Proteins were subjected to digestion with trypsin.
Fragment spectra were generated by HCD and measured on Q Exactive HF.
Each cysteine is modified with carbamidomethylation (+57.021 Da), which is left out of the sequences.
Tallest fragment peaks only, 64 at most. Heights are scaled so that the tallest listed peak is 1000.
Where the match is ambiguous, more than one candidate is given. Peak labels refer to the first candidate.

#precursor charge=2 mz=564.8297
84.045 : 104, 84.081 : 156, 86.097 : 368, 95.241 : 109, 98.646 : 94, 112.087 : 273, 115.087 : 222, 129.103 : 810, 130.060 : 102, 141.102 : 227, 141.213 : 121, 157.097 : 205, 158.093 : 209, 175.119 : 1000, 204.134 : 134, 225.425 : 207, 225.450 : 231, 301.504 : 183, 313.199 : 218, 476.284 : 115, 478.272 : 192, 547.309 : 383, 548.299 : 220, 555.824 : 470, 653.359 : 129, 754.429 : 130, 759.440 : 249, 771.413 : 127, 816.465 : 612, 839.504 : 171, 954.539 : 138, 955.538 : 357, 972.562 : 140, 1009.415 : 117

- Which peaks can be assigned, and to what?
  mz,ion
175.12,y1+ +R
476.28,y4+ +TLS
759.44,y7+ +PSV
816.47,y8+ +G
972.56,y9+ +R
157.10,b2+ +GV
313.20,b3+ +R
754.43,b8+
954.54,b10+ +LS
158.09,y1-NH3+
955.54,y9-NH3+
478.27,y9-NH3++
129.10,a2+
555.82,precursor-H2O++
86.10,immonium L/I
112.09,immonium R-NH3

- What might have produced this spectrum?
  GVRGPSVTLSR, 99%

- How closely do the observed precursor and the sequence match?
  +3.3 ppm, based on a calculated m/z of 564.8278.

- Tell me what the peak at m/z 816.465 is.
  Assignment for m/z 816.465: y8+, i.e. the last 8 residues (GPSVTLSR), charge 1+.